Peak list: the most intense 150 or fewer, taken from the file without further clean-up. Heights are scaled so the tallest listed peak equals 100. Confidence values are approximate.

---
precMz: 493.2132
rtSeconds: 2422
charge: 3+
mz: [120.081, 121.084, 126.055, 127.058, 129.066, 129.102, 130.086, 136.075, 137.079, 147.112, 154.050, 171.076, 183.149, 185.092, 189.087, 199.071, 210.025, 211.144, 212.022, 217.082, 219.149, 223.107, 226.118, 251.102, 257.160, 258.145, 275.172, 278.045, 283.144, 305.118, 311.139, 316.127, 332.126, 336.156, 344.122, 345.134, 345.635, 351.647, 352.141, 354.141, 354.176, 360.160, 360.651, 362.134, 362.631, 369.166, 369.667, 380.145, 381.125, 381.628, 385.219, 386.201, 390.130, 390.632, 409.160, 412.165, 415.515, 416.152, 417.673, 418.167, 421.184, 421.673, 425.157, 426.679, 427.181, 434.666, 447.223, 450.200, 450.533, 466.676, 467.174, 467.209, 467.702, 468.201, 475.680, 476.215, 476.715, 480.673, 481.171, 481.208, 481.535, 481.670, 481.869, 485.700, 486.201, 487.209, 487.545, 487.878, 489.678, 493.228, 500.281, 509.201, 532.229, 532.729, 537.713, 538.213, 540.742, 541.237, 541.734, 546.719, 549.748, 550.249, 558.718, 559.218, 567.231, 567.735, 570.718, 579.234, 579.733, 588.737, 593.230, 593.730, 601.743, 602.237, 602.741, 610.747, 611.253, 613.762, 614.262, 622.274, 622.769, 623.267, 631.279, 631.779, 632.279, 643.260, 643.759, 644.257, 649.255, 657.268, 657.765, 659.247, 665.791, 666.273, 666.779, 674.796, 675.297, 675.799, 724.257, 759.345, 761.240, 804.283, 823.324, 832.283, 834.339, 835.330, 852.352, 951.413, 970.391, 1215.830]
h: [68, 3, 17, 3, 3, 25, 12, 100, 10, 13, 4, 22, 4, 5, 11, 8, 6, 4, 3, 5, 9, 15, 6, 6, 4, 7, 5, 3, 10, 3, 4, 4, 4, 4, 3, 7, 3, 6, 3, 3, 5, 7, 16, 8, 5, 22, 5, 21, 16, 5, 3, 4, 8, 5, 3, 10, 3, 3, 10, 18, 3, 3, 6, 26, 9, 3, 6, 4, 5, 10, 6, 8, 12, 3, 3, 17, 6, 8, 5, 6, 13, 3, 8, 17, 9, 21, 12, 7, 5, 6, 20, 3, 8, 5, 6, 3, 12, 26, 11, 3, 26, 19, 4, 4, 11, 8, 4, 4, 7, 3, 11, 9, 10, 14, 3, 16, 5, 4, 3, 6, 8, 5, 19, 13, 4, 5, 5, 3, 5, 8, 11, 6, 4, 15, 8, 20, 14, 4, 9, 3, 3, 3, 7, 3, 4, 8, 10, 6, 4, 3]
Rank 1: ESYFVDAQPQQK plus a calcium ion in place of two protons (+37.947 Da), site not determined
Match probability: 0.90
Not ruled out: nothing close
Measured neutral mass: 1476.618 Da
Ions assigned: 120.08 imm. F | 121.08 imm. F iso1 | 129.10 y1-18 | 130.09 y1-17 | 136.08 imm. Y | 137.08 imm. Y iso1 | 147.11 y1 | 189.09 a2 | 199.07 b2-18 | 217.08 b2 | 223.11 SY-28 internal | 226.12 QP internal | 251.10 SY internal | 257.16 y2-18 | 258.15 y2-17 | 275.17 y2 | 283.14 YF-28 internal | 311.14 YF internal | 354.18 QPQ internal | 362.13 b3-18 | 380.15 b3 | 385.22 y3-18 | 386.20 y3-17 | 417.67 y7-18^2 | 418.17 y7-17^2 | 426.68 y7^2 | 427.18 y7^2 iso1 | 450.20 y11^3 | 450.53 y11^3 iso1 | 467.21 y8-18^2 | 467.70 y8-17^2 | 468.20 y8-17^2 iso1 | 476.22 y8^2 | 476.72 y8^2 iso1 | 487.21 prec-18^3 | 487.55 prec-18^3 iso1 | 487.88 prec-18^3 iso2 | 500.28 y4 | 509.20 b4-18 | 540.74 y9-18^2 | 541.24 y9-17^2 | 541.73 y9-17^2 iso1 | 549.75 y9^2 | 550.25 y9^2 iso1 | 622.27 y10-18^2 | 622.77 y10-17^2 | 623.27 y10-17^2 iso1 | 631.28 y10^2 | 631.78 y10^2 iso1 | 632.28 y10^2 iso2 | 665.79 y11-18^2 | 674.80 y11^2 | 675.30 y11^2 iso1 | 675.80 y11^2 iso2 | 761.24 b6-18 | 832.28 b7-18 | 834.34 y7-18 | 835.33 y7-17 | 852.35 y7 | 951.41 y8

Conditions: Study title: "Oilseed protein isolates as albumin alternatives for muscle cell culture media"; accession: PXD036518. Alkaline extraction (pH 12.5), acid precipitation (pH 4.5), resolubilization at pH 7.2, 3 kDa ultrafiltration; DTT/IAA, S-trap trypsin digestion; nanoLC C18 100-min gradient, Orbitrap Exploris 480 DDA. The sample: organism: Glycine max; material: soybean protein isolate; extract: alkaline extraction, acid precipitation, soluble at pH 7.2, ultrafiltration 3 kDa. Protease: trypsin. Instrument = Orbitrap Exploris 480; fragmentation = HCD.